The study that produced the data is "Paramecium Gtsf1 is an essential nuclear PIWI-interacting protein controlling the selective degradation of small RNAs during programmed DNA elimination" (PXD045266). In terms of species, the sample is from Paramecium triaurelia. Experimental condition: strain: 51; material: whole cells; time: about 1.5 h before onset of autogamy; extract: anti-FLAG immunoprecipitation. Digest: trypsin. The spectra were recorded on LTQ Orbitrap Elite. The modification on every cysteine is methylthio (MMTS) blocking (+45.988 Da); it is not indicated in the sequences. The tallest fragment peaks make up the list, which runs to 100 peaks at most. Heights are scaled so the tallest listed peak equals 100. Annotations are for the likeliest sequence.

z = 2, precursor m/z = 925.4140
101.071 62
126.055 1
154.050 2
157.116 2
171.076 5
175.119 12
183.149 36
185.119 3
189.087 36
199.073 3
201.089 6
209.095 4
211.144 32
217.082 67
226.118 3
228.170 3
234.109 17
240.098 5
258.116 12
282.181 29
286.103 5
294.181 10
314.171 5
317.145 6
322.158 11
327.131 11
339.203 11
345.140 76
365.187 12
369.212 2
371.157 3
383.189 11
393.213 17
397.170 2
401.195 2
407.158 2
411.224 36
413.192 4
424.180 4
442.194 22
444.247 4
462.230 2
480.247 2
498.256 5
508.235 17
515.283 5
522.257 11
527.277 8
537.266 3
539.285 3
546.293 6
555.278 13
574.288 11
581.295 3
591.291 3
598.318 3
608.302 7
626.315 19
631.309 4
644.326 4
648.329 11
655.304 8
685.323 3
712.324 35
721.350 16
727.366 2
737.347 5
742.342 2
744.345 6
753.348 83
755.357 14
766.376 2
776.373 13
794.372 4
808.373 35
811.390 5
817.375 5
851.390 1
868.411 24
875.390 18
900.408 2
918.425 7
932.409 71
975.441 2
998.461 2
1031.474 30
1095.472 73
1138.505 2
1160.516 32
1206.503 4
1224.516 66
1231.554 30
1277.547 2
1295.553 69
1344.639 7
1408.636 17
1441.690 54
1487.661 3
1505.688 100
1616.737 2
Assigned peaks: 1505.688 [y12], 753.348 [y12++], 345.140 [b3], 1095.472 [y8], 932.409 [y7], 1295.553 [y10], 217.082 [b2], 1224.516 [y9], 101.071 [imm(Q)], 1441.690 [y12-CH4SO], 183.149 [int PL-CO], 411.224 [int PLAE], 189.087 [a2], 808.373 [y13-H2O++], 712.324 [y5], 1160.516 [y9-CH4SO], 211.144 [int PL], 1031.474 [y8-CH4SO], 1231.554 [y10-CH4SO], 282.181 [int PLA], 868.411 [y7-CH4SO], 442.194 [b4], 626.315 [b6], 875.390 [y6], 1408.636 [y11], 508.235 [y3], 721.350 [y12-CH4SO++], 755.357 [b7], 555.278 [b5], 175.119 [y1], 327.131 [b3-H2O], 574.288 [int PLAEY], 339.203 [int QPL], 322.158 [y2], 648.329 [y5-CH4SO], 655.304 [y4], 1344.639 [y11-CH4SO], 918.425 [b8], 608.302 [b6-H2O], 317.145 [a3], 201.089 [int AE], 744.345 [y12-H2O++], 811.390 [y6-CH4SO], 314.171 [int LAE], 817.375 [y13++], 737.347 [b7-H2O], 631.309 [int PLAEYG], 1206.503 [y9-H2O], 424.180 [b4-H2O], 537.266 [b5-H2O], 598.318 [a6], 226.118 [int QP], 199.073 [b2-H2O], 975.441 [b9], 1277.547 [y10-H2O], 727.366 [a7], 1138.505 [b10], 900.408 [b8-H2O]
Best candidate: SEQPLAEYGYGFWM(ox)R
Conf.: 99%
Next best: none close
Mods: oxidation on M14 | Calculated monoisotopic mass: 1848.8141 Da | Share of listed intensity explained: 87% | Backbone bonds with an ion: 13 of 14